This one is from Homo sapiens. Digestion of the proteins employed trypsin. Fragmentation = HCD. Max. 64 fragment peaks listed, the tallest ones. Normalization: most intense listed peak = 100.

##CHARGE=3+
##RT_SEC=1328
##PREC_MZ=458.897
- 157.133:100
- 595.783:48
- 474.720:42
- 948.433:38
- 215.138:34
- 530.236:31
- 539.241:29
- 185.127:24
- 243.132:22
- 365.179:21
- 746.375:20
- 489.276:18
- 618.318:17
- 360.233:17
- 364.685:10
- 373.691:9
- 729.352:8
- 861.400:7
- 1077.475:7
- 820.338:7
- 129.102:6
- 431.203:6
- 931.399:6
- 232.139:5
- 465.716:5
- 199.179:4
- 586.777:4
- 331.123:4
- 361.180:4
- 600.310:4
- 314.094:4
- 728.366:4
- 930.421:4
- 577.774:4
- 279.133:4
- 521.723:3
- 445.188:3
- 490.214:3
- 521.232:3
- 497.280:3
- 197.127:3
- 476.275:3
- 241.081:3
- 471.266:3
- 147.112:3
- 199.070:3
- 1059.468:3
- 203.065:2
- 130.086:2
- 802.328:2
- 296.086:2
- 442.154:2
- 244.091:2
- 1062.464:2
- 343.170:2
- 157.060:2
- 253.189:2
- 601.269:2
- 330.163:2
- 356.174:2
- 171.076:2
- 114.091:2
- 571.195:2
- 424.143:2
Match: AIIESDQEQ(deam)GRK, probability 99%
Backbone bonds with an ion: 9 of 11
Protein: Secernin-1 (SCRN1, Q12765)
Position in protein: 356-367
Organism: Homo sapiens
Observed mass: 1373.669 Da
Assignments:
m/z 157.133: a2
m/z 595.783: y10(2+)
m/z 474.720: y8(2+)
m/z 948.433: y8
m/z 215.138: int. IE-28
m/z 530.236: y9-18(2+)
m/z 539.241: y9(2+)
m/z 185.127: b2
m/z 243.132: int. IE
m/z 365.179: y6-17(2+)
m/z 746.375: y6
m/z 489.276: y4
m/z 618.318: y5
m/z 360.233: y3
m/z 364.685: y6-18(2+)
m/z 373.691: y6(2+)
m/z 729.352: y6-17
m/z 861.400: y7
m/z 1077.475: y9
m/z 129.102: y1-18
m/z 431.203: y7(2+)
m/z 931.399: y8-17
m/z 465.716: y8-18(2+)
m/z 586.777: y10-18(2+)
m/z 331.123: int. SDQ
m/z 600.310: y5-18
m/z 728.366: y6-18
m/z 930.421: y8-18
m/z 445.188: int. IESD
m/z 471.266: y4-18
m/z 147.112: y1
m/z 1059.468: y9-18
m/z 203.065: int. SD
m/z 130.086: y1-17
m/z 244.091: int. DQ
m/z 343.170: int. Q(deam)GR
m/z 330.163: int. IES